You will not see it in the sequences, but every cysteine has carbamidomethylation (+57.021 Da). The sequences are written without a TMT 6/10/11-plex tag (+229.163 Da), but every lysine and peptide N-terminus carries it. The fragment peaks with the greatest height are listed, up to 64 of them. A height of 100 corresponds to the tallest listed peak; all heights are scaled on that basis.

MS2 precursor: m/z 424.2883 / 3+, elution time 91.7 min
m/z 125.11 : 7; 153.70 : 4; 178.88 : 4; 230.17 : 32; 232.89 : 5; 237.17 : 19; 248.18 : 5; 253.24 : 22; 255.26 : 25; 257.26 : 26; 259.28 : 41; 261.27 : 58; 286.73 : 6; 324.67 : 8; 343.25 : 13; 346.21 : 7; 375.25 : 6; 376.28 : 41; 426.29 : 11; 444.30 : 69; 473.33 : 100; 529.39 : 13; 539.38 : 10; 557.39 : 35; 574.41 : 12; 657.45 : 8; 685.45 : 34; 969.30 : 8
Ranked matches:
1. ITIQIPK (99%)
Matched intensity: 61% | Bond coverage: 6 of 6 | Protein: Mediator of RNA polymerase II transcription subunit 1 (Med1, Q925J9) | Protein's organism: Mus musculus | Precursor neutral mass: 1269.843 Da | Order not shown by the fragments: none
Matched peaks:
* 230.17 = cleaved tag
* 237.17 = y2^2
* 343.25 = b1
* 376.28 = y1
* 426.29 = b2-H2O
* 444.30 = b2
* 473.33 = y2
* 529.39 = a3
* 539.38 = b3-H2O
* 557.39 = b3
* 657.45 = a4
* 685.45 = b4

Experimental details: Sample: Mus musculus. The study asks how the Mediator kinases CDK8 and CDK19 control intestinal secretory cell differentiation. Mouse small intestinal organoids lacking both kinases were compared with wild-type organoids by phospho-proteomics, and Mediator and SWI/SNF interactors were identified by immunoprecipitation (MED1, MED12, ARID1A, IgG controls). The one deposited run is a TMT-multiplexed mix of conditions. Protease for the digest: trypsin. The measurements were made on Orbitrap Exploris 480.